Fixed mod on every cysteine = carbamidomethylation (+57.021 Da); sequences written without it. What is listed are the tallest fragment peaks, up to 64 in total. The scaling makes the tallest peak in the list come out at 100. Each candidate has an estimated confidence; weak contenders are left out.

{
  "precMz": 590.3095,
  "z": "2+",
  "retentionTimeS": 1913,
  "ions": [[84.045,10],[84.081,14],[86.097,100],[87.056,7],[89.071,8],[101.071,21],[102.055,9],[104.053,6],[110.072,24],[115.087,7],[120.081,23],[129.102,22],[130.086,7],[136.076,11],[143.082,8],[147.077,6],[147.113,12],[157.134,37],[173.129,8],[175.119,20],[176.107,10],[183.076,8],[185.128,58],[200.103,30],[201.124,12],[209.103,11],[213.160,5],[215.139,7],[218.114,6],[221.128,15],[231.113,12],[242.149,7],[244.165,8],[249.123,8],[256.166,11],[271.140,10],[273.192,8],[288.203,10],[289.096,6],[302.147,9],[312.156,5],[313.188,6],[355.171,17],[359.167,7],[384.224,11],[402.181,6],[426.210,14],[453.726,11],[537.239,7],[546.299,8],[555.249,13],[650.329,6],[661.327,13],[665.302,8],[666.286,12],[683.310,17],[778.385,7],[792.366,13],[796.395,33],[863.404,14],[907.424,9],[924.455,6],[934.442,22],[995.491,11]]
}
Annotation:
- y1 +Q, 147.077
- y2 +A, 218.114
- y3 +H, 355.171
- y4 +A, 426.210
- y5 +E, 555.249
- y6 +Q, 683.310
- y7 +L, 796.395
- y8 +Q, 924.455
- y9 +A, 995.491
- b2 +LA, 185.128
- b3 +A, 256.166
- b4 +Q, 384.224
- y2-18, 200.103
- y5-18, 537.239
- y6-18, 665.302
- y6-17, 666.286
- y7-18, 778.385
- y8-17, 907.424
- y8-18^2+, 453.726
- a2, 157.134
- internal AA-28, 115.087
- internal AA, 143.082
- internal AH, 209.103
- internal QL, 242.149
- internal AAQ, 271.140
- internal AQL, 313.188
- imm(E-18), 84.045
- imm(L/I), 86.097
- imm(Q), 101.071
- imm(E), 102.055
- imm(H), 110.072
Leading candidate: LAAQLQEAHAQ
Certainty: 99%
Modified residues: none
Elemental formula: C50H82N16O17
Theoretical neutral mass: 1178.6044 Da
Precursor mass error: +0.1 ppm
Intensity explained: 60%
Bond coverage: 9 of 10
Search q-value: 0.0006
Protein: Ankyrin repeat protein 1 (GL50803_0017551, A8BPT2)
Location: 690-700
Taxon: Giardia intestinalis
Observed mass: 1178.604 Da
Specificity: one end was not made by the enzyme
Stretches of unproven order: L1-A2

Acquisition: Organism(s): Giardia lamblia ATCC 50803. Trophozoites grown to 80% confluence in TYI-S-33, PBS-washed pellets lysed in octyl glucopyranoside/6 M urea, reduced, alkylated, on-filter trypsin digest; label-free 150 min C18 reversed-phase gradient on Q Exactive Plus Orbitrap. Conditions of this sample: material: trophozoite cells; medium: TYI-S-33; strain: WB-C6; genotype: parental, metronidazole sensitive. Protease used: trypsin. For these measurements the instrument was Q Exactive Plus and fragmentation was done by HCD.